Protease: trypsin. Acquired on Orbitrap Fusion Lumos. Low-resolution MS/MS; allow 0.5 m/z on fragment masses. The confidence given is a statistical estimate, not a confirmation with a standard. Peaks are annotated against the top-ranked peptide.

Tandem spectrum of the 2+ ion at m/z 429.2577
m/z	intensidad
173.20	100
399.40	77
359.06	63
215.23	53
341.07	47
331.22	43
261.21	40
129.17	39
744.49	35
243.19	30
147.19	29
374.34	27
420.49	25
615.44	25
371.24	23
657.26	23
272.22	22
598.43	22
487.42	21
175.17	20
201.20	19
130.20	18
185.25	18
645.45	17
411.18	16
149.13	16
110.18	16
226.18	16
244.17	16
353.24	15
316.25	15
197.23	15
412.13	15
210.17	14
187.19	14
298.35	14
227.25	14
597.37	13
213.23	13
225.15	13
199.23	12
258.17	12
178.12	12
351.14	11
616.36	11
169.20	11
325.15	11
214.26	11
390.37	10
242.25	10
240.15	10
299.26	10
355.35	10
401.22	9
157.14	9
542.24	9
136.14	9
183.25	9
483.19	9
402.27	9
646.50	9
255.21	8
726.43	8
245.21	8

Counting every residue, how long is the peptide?
The peptide has 7 residues.

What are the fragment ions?
y1-H2O 129.17
y1 147.19
a2 215.23
b2-H2O 225.15
b2 243.19
y2 261.21
b3-H2O 353.24
b3 371.24
y3 374.34
prec-H2O^2 420.49
y4 487.42
b5 597.37
y5-NH3 598.43
y5 615.44
y5+i 616.36
y6-H2O 726.43
y6 744.49

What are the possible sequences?
IEQLLNK
Assignment confidence: very high, 99%
Next best: none

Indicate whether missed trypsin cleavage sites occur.
No, none.

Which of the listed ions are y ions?
y1, y2, y3, y4, y5 and y6.

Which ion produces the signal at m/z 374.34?
The identity of the m/z 374.34 peak is y3: the last 3 residues (LNK), charge 1+.